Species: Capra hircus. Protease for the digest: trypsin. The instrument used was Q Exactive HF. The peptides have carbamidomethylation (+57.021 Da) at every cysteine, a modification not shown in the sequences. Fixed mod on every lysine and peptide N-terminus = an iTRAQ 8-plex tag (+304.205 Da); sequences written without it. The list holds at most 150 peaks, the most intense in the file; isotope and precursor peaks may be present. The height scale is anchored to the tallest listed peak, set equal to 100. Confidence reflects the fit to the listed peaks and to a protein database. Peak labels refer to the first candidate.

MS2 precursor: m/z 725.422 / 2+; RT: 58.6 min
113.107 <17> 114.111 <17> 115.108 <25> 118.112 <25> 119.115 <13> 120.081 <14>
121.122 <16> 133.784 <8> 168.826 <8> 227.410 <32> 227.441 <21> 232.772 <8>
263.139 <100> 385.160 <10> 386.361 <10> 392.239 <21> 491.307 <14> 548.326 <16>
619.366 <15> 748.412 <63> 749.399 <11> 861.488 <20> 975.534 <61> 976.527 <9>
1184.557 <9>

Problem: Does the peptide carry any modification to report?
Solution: Modifications to report: none.

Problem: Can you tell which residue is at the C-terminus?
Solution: That is phenylalanine (F).

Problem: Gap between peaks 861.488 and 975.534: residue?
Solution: Gap 114.046: asparagine (N), residue mass 114.043.

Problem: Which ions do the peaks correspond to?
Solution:
263.14  y2
392.24  b1
491.31  b2
548.33  b3
619.37  b4
748.41  b5
861.49  b6
975.53  b7
113.11  reporter
114.11  reporter
115.11  reporter
118.11  reporter
119.12  reporter
121.12  reporter

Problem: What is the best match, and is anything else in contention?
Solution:
1. SVGAELNVLPF - fairly high

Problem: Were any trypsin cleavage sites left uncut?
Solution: None present.

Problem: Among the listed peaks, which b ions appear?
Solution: b1, b2, b3, b4, b5, b6 and b7.

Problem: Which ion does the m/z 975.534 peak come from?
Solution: The m/z 975.534 peak is b7, meaning the first 7 residues (SVGAELN), charge 1+.

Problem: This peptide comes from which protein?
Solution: 10-formyltetrahydrofolate dehydrogenase (ALDH1L2, A0A452FAC4), residues 97 to 107; it is shared, with other genes numbering 1.